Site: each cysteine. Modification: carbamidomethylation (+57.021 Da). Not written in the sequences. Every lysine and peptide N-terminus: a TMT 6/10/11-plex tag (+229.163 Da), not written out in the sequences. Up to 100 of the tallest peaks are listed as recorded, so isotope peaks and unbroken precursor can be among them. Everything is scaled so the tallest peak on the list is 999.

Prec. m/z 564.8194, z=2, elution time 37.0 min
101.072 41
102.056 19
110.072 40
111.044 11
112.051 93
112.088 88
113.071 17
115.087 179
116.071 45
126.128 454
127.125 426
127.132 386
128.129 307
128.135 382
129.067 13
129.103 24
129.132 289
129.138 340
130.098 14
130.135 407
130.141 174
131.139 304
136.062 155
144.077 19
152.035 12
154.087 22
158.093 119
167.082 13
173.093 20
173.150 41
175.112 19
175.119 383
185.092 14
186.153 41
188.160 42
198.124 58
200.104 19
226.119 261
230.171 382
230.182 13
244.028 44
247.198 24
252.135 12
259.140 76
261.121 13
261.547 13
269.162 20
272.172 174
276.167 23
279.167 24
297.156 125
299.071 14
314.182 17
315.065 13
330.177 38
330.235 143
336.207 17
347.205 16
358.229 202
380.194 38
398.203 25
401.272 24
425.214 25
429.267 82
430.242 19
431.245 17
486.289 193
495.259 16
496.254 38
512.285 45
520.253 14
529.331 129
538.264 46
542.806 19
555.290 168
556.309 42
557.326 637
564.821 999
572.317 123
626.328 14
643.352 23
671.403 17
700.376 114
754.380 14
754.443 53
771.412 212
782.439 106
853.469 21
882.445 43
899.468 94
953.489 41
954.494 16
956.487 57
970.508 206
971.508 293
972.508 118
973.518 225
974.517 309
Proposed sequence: QAGAPQATR, high, 99%
Molecular formula: C44[13C]4H82N15[15N]O15 | Calculated monoisotopic mass: 1127.6250 Da | Share of listed intensity explained: 74% | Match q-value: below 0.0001 | Source protein: Synapsin-1 (Syn1, O88935) | Neutral mass: 1127.624 Da | Order taken from the database: P5-Q6
Peak assignments:
| m/z | ion |
|---|---|
| 564.821 | prec^2+ |
| 557.326 | b4 |
| 126.128 | tag reporter |
| 127.125 | tag reporter |
| 130.135 | tag reporter |
| 127.132 | tag reporter |
| 175.119 | y1 |
| 128.135 | tag reporter |
| 230.171 | intact tag |
| 129.138 | tag reporter |
| 128.129 | tag reporter |
| 131.139 | tag reporter |
| 129.132 | tag reporter |
| 226.119 | PQ internal |
| 771.412 | y8 |
| 358.229 | b1 |
| 486.289 | b3 |
| 130.141 | tag reporter |
| 555.290 | y5-NH3 |
| 330.235 | a1 |
| 529.331 | a4 |
| 297.156 | APQ internal |
| 572.317 | y5 |
| 158.093 | y1-NH3 |
| 700.376 | y7 |
| 782.439 | b6 |
| 112.088 | Imm-R-NH3 |
| 429.267 | b2 |
| 259.140 | y2-NH3 |
| 198.124 | PQ-CO internal |
| 754.443 | a6 |
| 556.309 | prec-NH3^2+ |
| 101.072 | Imm-Q |
| 330.177 | y3-NH3 |
| 398.203 | PQAT internal |
| 401.272 | a2 |
| 276.167 | y2 |
| 643.352 | y6 |
| 853.469 | b7 |
| 173.093 | AT internal |
| 200.104 | QA internal |
| 347.205 | y3 |
| 754.380 | y8-NH3 |
| 626.328 | y6-NH3 |
| 129.067 | AG internal |

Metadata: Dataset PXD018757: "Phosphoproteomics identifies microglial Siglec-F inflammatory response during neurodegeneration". Sample: Mus musculus. The protease used was trypsin. The fragmentation method was HCD.